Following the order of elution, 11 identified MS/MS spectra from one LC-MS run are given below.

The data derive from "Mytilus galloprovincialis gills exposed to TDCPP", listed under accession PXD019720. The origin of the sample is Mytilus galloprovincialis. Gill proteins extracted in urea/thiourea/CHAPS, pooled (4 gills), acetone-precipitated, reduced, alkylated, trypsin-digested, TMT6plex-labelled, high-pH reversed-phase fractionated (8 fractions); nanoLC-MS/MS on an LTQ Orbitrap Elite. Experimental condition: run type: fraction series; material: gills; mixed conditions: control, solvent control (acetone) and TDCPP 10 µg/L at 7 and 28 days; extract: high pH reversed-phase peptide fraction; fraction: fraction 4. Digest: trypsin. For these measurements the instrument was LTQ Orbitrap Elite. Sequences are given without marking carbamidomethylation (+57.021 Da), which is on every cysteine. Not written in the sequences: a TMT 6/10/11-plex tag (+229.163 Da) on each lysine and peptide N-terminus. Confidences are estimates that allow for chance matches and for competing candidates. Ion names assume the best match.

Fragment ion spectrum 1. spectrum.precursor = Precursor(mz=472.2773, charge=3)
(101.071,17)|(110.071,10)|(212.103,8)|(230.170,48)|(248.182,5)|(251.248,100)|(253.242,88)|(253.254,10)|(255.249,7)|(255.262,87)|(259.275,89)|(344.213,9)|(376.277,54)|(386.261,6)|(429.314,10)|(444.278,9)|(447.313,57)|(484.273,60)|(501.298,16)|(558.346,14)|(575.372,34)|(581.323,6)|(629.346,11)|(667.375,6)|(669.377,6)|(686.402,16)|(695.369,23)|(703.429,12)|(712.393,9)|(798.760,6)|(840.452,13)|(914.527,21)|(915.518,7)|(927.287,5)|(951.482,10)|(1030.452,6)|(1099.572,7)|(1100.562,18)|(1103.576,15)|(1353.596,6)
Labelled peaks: imm(Q) (101.071), tag ion (230.170), y1 (376.277), y2 (447.313), b2-NH3 (484.273), b2 (501.298), y3-NH3 (558.346), y3 (575.372), b3-NH3 (581.323), y4-NH3 (686.402), b4-NH3 (695.369), y4 (703.429), b4 (712.393), b5 (840.452), y6 (914.527), b6-NH3 (951.482)
Best candidate: RDPNQQAK (secure)
Mass error: +0.5 ppm; Intensity explained: 43%; Protein: Adaptin ear-binding coat-associated protein 1/2 (MGAL_10B057998, A0A8B6GGL2); Protein's organism: Mytilus galloprovincialis

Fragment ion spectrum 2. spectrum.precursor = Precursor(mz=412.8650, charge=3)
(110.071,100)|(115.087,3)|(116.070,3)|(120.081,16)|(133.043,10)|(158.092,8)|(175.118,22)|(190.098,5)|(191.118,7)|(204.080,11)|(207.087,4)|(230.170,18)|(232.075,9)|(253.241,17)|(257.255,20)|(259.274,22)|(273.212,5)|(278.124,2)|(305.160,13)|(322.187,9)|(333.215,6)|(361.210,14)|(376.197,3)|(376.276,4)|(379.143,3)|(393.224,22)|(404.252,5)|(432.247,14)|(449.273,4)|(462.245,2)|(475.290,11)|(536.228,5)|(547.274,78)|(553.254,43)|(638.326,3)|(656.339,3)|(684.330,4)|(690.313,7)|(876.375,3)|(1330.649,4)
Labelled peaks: imm(H) (110.071), imm(F) (120.081), imm(C(cam)) (133.043), y1-NH3 (158.092), y1 (175.118), internal CA-CO (204.080), tag ion (230.170), internal CA (232.075), y2-NH3 (305.160), y2 (322.187), a1 (333.215), b1 (361.210), y3-NH3 (376.197), internal CAF (379.143), y3 (393.224), a2 (404.252), b2 (432.247), y4-NH3 (536.228), b3 (547.274), y4 (553.254), a4 (656.339), b4 (684.330), y5 (690.313), y7 (876.375)
Best candidate: MADHCAFR (secure)
Mass error: -0.9 ppm; Intensity explained: 79%; Protein: Uncharacterized protein (MGAL_10B042003, A0A8B6BYF3); Protein's organism: Mytilus galloprovincialis

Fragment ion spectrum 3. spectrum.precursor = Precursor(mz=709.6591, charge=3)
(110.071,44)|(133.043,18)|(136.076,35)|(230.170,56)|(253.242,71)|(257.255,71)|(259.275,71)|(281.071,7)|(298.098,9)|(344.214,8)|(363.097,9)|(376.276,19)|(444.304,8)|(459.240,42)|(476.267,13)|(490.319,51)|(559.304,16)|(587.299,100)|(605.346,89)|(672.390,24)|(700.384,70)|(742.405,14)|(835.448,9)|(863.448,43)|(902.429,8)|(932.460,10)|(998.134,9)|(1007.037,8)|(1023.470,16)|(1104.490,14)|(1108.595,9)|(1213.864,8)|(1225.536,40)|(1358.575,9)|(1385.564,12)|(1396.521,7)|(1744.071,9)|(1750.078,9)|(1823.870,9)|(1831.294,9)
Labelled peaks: imm(H) (110.071), imm(C(cam)) (133.043), imm(Y) (136.076), tag ion (230.170), internal CH (298.098), b1 (344.214), internal CSD (363.097), y1 (376.276), b2 (459.240), y2 (490.319), a3 (559.304), b3 (587.299), y3 (605.346), a4 (672.390), b4 (700.384), y4 (742.405), a5 (835.448), b5 (863.448), y5 (902.429), b6 (1023.470), y7 (1104.490), b8 (1225.536), b9 (1385.564)
Best candidate: NDQIYCSDCHDNK (secure)
Mass error: -0.4 ppm; Intensity explained: 69%; Protein: Uncharacterized protein (MGAL_10B031643, A0A8B6FV73); Protein's organism: Mytilus galloprovincialis

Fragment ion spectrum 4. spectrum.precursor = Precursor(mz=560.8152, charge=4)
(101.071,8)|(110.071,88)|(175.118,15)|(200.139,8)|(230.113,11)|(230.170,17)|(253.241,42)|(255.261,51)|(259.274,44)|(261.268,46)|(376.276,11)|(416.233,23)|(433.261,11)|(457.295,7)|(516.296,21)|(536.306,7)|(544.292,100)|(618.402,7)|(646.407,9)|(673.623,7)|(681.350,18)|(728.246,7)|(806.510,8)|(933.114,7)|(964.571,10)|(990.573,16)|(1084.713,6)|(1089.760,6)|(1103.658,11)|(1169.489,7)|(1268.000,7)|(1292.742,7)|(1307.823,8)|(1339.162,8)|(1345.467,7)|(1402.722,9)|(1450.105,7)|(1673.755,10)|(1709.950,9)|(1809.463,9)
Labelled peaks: imm(Q) (101.071), imm(H) (110.071), y1 (175.118), internal TQ (230.113), tag ion (230.170), b2 (416.233), a3 (516.296), b3 (544.292), b4 (681.350), y6 (990.573), y7 (1103.658)
Best candidate: GEQHNLTQITLDEKR (probable)
Mass error: -0.4 ppm; Intensity explained: 46%; Protein: Uncharacterized protein (MGAL_10B076897, A0A8B6DI09); Protein's organism: Mytilus galloprovincialis

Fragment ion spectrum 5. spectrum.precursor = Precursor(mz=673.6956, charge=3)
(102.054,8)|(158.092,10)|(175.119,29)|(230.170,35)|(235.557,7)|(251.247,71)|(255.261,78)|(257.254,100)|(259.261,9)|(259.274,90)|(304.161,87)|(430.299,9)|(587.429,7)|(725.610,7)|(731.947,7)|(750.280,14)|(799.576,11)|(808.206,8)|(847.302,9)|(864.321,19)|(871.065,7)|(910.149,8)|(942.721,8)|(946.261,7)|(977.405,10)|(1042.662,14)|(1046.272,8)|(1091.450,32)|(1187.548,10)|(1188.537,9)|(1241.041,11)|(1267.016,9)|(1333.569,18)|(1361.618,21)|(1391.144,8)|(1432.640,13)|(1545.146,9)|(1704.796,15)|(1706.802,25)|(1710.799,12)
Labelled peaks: imm(E) (102.054), y1-NH3 (158.092), y1 (175.119), tag ion (230.170), y2 (304.161), b1 (587.429), y6 (750.280), b3 (799.576), y7-NH3 (847.302), y7 (864.321), y8 (977.405), b5 (1042.662), y9 (1091.450), y11 (1333.569), y12 (1432.640)
Best candidate: KVLENLNCGNDER (secure)
Mass error: +1.4 ppm; Intensity explained: 36%

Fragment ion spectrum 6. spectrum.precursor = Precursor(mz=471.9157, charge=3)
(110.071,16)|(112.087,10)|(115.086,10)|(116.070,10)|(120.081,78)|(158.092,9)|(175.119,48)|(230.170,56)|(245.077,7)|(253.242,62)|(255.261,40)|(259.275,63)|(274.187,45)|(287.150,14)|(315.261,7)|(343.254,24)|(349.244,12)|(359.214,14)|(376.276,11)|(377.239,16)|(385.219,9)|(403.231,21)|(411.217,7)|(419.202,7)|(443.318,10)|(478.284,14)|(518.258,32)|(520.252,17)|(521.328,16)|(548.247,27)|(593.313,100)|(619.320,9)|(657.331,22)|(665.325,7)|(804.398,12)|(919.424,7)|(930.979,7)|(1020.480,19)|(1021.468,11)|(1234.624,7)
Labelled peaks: imm(R-NH3) (112.087), imm(F) (120.081), y1-NH3 (158.092), y1 (175.119), tag ion (230.170), internal DE (245.077), y2 (274.187), a1 (349.244), b1 (377.239), y3-H2O (385.219), y3 (403.231), y6^2 (411.217), internal DFR (419.202), b2 (478.284), y4 (518.258), internal TDFR (520.252), internal FRDE (548.247), b3 (593.313), y5-NH3 (657.331), y6-NH3 (804.398), y7-NH3 (919.424), y8-NH3 (1020.480)
Best candidate: FTDFRDEVR (secure)
Mass error: +0.1 ppm; Intensity explained: 63%

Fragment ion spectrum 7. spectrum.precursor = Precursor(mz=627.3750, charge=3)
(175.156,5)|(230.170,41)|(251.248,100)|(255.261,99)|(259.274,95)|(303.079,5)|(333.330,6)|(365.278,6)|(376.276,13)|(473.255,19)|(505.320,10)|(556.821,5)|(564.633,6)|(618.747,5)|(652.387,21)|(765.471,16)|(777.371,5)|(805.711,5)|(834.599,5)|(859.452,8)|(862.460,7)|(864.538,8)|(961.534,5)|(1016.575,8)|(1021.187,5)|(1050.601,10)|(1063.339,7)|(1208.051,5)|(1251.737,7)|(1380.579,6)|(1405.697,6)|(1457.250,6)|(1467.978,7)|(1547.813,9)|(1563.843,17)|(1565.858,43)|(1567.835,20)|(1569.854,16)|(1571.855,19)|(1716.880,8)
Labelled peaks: tag ion (230.170), y1 (376.276), b2 (473.255), y2 (505.320), y3 (652.387), y4 (765.471), y5 (864.538), b5 (1016.575), y7 (1050.601)
Best candidate: QDKGEVLFEK (secure)
Mass error: +0.4 ppm; Intensity explained: 21%

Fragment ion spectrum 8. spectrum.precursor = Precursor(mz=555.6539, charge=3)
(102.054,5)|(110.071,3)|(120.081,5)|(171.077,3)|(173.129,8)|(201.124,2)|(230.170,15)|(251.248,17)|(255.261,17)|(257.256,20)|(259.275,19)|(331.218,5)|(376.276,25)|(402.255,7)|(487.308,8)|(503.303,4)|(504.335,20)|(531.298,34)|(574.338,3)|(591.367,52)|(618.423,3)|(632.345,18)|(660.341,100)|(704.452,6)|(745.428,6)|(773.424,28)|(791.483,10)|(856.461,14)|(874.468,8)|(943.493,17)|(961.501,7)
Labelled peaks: imm(E) (102.054), internal SL-CO (173.129), internal SL (201.124), tag ion (230.170), b1 (331.218), y1 (376.276), b2 (402.255), y2-NH3 (487.308), y2 (504.335), b3 (531.298), y3-NH3 (574.338), y3 (591.367), a4 (632.345), b4 (660.341), y4 (704.452), a5 (745.428), b5 (773.424), y5 (791.483), b6-H2O (856.461), b6 (874.468), b7-H2O (943.493), b7 (961.501)
Best candidate: TAEELTSLSQK (secure)
Mass error: +0.0 ppm; Intensity explained: 82%; Protein: Trifunctional enzyme subunit alpha, mitochondrial (MGAL_10B033388, A0A8B6CMG1); Protein's organism: Mytilus galloprovincialis

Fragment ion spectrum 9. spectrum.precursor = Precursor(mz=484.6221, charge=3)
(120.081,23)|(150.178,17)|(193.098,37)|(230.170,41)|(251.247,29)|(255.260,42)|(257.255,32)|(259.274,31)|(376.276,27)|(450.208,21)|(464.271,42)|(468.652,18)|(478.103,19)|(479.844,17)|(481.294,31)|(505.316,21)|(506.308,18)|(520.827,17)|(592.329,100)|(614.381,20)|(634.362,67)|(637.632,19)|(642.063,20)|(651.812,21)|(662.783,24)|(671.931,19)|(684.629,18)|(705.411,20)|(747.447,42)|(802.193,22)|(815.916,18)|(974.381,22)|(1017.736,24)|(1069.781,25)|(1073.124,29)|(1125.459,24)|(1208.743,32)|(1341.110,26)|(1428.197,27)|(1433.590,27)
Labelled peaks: tag ion (230.170), y1 (376.276), b2 (464.271), y2 (505.316), b3 (592.329), y3 (634.362), b4 (705.411), y4 (747.447)
Best candidate: YAQIIEEK (secure)
Mass error: +0.5 ppm; Intensity explained: 32%; Protein: Myosin heavy chain (MGAL_10B062845, A0A8B6EPW8); Protein's organism: Mytilus galloprovincialis

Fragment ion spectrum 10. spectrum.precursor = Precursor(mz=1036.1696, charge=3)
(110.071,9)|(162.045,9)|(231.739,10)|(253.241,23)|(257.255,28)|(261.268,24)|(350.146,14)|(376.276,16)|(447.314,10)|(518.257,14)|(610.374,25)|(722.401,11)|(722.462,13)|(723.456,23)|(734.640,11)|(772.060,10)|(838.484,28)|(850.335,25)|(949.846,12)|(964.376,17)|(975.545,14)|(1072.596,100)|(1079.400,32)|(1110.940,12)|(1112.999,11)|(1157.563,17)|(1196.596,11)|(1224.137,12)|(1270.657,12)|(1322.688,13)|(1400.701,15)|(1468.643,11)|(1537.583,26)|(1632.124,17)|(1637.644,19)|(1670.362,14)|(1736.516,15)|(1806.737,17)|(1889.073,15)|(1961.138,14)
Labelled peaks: imm(H) (110.071), internal PHD (350.146), y1 (376.276), y2 (447.314), b3 (518.257), y3 (610.374), y4 (723.456), y5 (838.484), b6 (850.335), b7 (964.376), y6 (975.545), y7 (1072.596), b8 (1079.400), b14 (1537.583)
Best candidate: GACGCDNDTGDGAGVITAIPHDLYAK (probable)
Mass error: -1.0 ppm; Intensity explained: 48%; Protein: glutamate synthase (ferredoxin) (MGAL_10B086331, A0A8B6E3G0); Protein's organism: Mytilus galloprovincialis

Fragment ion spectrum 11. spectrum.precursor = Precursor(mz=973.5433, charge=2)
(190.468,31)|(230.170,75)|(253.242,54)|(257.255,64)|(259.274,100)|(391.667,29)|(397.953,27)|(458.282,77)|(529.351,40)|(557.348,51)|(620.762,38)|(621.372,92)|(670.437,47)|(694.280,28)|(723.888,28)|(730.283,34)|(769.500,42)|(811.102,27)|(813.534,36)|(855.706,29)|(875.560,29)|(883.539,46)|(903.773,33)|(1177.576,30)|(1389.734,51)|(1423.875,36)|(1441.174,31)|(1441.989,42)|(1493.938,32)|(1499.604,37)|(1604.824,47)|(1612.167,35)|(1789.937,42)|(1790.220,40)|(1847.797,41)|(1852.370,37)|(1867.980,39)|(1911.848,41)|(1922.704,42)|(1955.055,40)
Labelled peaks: tag ion (230.170), b2 (458.282), a3 (529.351), b3 (557.348), y5 (621.372), b4 (670.437), b5 (769.500), b6 (883.539), y10 (1177.576), y12 (1389.734)
Best candidate: IDVIVNPETDGIIYR (probable)
Mass error: -0.1 ppm; Intensity explained: 32%; Protein: Ig-like domain-containing protein (MGAL_10B059468, A0A8B6BXG5); Protein's organism: Mytilus galloprovincialis